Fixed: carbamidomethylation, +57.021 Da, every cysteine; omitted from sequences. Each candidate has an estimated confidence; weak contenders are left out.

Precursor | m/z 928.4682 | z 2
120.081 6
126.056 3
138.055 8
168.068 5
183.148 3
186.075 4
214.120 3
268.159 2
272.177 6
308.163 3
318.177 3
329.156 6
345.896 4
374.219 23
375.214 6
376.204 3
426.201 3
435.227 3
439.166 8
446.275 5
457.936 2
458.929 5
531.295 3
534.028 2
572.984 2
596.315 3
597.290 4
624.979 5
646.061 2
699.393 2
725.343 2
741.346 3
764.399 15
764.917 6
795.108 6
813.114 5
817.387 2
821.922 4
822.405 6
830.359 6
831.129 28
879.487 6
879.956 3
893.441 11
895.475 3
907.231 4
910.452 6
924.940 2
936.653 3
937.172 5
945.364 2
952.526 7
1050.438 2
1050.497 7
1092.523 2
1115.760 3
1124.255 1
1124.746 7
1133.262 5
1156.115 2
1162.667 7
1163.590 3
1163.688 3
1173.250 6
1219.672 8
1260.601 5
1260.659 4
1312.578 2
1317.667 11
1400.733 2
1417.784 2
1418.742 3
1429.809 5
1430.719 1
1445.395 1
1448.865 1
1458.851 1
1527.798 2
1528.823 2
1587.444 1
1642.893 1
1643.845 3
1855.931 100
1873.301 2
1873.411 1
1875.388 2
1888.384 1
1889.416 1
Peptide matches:
1. NVDPLGPLGNDLLVS(+79.97)PR 99%
Chemical formula: C78H131N22O28P
Mass error: -1.2 ppm
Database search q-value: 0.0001
Order taken from the database: N1-V2, G9-D11, L12-V14, P16-R17
What each peak is:
y2: 272.177
y3: 439.166
y6: 764.399
y9: 1050.497
y10: 1163.590
y11: 1260.659
y12: 1317.667
y13: 1430.719
y14: 1527.798
y15^2: 821.922
b2: 214.120
b4: 426.201
b6: 596.315
b11: 1092.523
b14: 1417.784
y9-98: 952.526
y11-98: 1162.667
y12-98: 1219.672
y14-98: 1429.809
b14-17: 1400.733
precursor-98^2: 879.487
precursor: 1855.931

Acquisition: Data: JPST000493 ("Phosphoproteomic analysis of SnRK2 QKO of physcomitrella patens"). Experimental condition: organism: Physcomitrella patens. Digest: trypsin. The spectra were recorded on TripleTOF 5600.